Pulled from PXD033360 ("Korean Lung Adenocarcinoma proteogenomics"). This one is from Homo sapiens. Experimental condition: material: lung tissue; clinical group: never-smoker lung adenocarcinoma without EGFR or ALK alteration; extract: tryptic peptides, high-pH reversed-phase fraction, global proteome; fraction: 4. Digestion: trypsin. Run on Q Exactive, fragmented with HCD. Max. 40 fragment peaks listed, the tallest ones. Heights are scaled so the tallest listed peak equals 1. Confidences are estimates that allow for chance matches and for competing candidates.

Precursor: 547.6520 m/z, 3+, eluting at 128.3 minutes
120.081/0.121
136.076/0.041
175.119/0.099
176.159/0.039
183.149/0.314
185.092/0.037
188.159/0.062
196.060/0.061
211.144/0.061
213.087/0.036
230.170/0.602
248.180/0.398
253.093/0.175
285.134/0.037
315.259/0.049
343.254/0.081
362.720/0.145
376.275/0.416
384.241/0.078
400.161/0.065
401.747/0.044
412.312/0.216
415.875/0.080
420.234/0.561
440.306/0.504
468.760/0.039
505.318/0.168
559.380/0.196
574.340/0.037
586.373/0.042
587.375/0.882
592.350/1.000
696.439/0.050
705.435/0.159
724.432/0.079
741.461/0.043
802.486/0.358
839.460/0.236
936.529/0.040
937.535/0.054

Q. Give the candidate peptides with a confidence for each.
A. [TMT6plex]-PIFHDPISEK[TMT6plex] 99%

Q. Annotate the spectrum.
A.
120.081 → imm. F
183.149 → int PI-28
185.092 → int DP-28
211.144 → int PI
213.087 → int DP
230.170 → cleaved tag
253.093 → int HD
285.134 → int FH
362.720 → b(4)(2+)
376.275 → y(1)
400.161 → int FHD
401.747 → y(5)(2+)
412.312 → a(2)
420.234 → b(5)(2+)
440.306 → b(2)
468.760 → b(6)(2+)
505.318 → y(2)
559.380 → a(3)
574.340 → y(3)-18
587.375 → b(3)
592.350 → y(3)
696.439 → a(4)
705.435 → y(4)
724.432 → b(4)
802.486 → y(5)
839.460 → b(5)

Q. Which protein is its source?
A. Matrix-remodeling-associated protein 5 (MXRA5, Q9NR99), residues 2542 to 2551.

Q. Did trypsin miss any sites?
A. No missed cleavages.

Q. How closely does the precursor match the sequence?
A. The calculated m/z comes out at 547.6519, for an error of +0.1 ppm.